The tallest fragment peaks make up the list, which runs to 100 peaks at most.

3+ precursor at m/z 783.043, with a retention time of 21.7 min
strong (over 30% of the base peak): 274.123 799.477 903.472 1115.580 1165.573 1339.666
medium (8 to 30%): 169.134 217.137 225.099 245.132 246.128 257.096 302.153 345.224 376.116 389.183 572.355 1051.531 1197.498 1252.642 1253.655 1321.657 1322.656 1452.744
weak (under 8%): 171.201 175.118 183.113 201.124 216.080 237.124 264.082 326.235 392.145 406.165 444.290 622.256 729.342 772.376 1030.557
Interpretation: LC[Carbamidomethyl]MDEFVLSHSNDNIQVGLR
Confidence: 99%
Mods: carbamidomethylation on C2; Formula: C99H159N29O33S2; Calculated mass: 2346.1097 Da; Explained intensity: 55%; Bonds covered: 10 of 19
Marked peaks: y1 = 175.118, int. LS-H2O = 183.113, int. LS = 201.124, int. SH = 225.099, a2 = 246.128, b2 = 274.123, y3 = 345.224, int. MDE = 376.116, int. DEF = 392.145, y4 = 444.290, y5 = 572.355, y7 = 799.477, y10 = 1115.580, y11 = 1252.642, y11 M+1 = 1253.655, y12-H2O = 1321.657, y12-NH3 = 1322.656, y12 = 1339.666, y13 = 1452.744

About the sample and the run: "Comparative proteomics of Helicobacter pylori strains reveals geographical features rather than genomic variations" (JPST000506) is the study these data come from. Sample details: organism: Helicobacter pylori. Enzymatic digestion was performed using trypsin.